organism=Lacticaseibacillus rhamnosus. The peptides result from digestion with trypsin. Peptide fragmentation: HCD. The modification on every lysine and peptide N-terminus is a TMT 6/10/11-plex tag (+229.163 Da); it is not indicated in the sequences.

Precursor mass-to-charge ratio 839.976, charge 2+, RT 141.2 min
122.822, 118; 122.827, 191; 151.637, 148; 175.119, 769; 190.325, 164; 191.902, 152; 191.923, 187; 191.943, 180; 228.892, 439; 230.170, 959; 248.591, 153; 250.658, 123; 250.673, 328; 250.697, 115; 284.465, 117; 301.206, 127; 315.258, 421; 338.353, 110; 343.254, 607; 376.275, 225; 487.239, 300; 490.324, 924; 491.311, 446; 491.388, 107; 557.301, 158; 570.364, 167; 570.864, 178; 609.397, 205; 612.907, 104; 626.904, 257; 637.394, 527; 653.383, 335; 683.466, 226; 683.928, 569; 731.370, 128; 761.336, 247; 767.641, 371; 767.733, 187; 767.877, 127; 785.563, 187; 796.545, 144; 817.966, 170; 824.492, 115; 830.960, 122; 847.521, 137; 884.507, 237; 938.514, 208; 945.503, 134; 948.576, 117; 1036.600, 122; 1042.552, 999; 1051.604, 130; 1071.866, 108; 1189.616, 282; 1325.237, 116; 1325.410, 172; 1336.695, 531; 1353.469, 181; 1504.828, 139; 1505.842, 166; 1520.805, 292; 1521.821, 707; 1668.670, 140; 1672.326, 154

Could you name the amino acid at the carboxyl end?
Arginine, written R.

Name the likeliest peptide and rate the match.
LFFPTISSGPIDR
Conf.: 99%

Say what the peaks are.
175.119 y1, 557.301 y5, 731.370 y7, 945.503 y9, 1042.552 y10, 1189.616 y11, 1336.695 y12, 343.254 b1, 490.324 b2, 637.394 b3, 948.576 b6, 1504.828 b12, 315.258 a1, 609.397 a3, 830.960 precursor-H2O²⁺, 230.170 intact tag, 1505.842 b12 13C

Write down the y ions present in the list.
y1, y5, y7, y9, y10, y11 and y12.

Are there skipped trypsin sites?
No missed sites.

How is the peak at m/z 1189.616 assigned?
m/z 1189.616 = y11; the last 11 residues (FPTISSGPIDR), charge 1+.

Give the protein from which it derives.
Teichoic acid D-alanyltransferase (dltB, P35855), residues 154 to 166; number of other genes with the same peptide: 1.